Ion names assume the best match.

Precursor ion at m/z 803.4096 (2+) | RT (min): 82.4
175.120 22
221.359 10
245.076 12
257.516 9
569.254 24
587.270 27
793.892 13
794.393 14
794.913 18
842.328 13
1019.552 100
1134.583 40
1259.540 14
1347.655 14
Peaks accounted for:
mz,ion
175.120,y1
1019.552,y9
1134.583,y10
245.076,b2
587.270,b5
569.254,b5-H2O
Best candidate: EDVKDPYTGEIIAR
Posterior probability: 90%
Modifications: none | Formula: C70H112N18O25 | Error: +0.0 ppm | Taxon: Aquifex aeolicus

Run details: organism=Aquifex aeolicus. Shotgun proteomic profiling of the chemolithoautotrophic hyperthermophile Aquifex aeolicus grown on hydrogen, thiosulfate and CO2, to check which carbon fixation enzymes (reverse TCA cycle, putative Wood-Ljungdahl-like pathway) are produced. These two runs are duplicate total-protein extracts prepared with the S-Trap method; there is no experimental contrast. Sample conditions: strain: VF5; material: cells; medium: SME mineral medium with thiosulfate under H2/CO2; time: late exponential phase; extract: total protein extract (5% SDS), S-Trap digestion. Proteolysis was carried out with trypsin. Note that the data were acquired on Q Exactive with HCD fragmentation.